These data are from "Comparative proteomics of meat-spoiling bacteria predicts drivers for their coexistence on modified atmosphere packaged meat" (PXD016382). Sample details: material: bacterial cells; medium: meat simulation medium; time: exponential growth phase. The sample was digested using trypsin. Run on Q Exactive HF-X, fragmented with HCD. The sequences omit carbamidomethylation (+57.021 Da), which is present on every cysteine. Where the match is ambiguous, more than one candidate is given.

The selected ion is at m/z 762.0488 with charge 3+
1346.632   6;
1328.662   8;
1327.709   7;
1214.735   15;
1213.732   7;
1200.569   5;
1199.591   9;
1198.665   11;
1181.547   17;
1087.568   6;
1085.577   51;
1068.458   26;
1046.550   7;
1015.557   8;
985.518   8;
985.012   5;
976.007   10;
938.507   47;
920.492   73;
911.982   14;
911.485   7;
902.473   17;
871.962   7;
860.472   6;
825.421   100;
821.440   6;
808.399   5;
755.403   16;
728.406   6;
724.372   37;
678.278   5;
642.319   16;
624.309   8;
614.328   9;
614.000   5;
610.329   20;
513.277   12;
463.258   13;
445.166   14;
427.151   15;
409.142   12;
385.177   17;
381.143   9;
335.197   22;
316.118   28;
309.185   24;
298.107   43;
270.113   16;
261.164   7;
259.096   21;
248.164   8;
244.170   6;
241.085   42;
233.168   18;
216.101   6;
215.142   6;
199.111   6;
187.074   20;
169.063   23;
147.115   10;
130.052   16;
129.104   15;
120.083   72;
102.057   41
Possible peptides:
- EGEEPTADKEIFITNFQSTK - 99%
Formula: C100H154N24O37; Monoisotopic mass: 2283.0907 Da; Mass error: +14.8 ppm; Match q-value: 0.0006; Protein: Cellulose synthase (CKN69_04575, A0A7Z8CZB3); Observed mass: 2283.125 Da; Termini: one end was not made by the enzyme; Stretches of unproven order: E1-G2, A7-D8
Annotation: 102.057 = a1; 120.083 = F immonium; 129.104 = y1-H2O; 147.115 = y1; 169.063 = b2-H2O; 187.074 = b2; 199.111 = int PT; 215.142 = int IT; 216.101 = int TN; 233.168 = int IF-CO; 241.085 = int EE-H2O; 248.164 = y2; 259.096 = int EE; 261.164 = int IF; 298.107 = b3-H2O; 316.118 = b3; 335.197 = y3; 385.177 = int PTAD; 427.151 = b4-H2O; 445.166 = b4; 463.258 = y4; 513.277 = int PTADK; 610.329 = y5; 642.319 = int PTADKE; 724.372 = y6; 728.406 = y12++; 808.399 = y7-NH3; 821.440 = y14++; 825.421 = y7; 871.962 = y15++; 911.485 = y16-H2O++; 911.982 = y16-NH3++; 920.492 = y16++; 938.507 = y8; 976.007 = y17-H2O++; 985.012 = y17++; 985.518 = y17++ isotope; 1068.458 = b10-H2O; 1085.577 = y9; 1181.547 = b11-H2O; 1198.665 = y10; 1327.709 = y11; 1346.632 = b12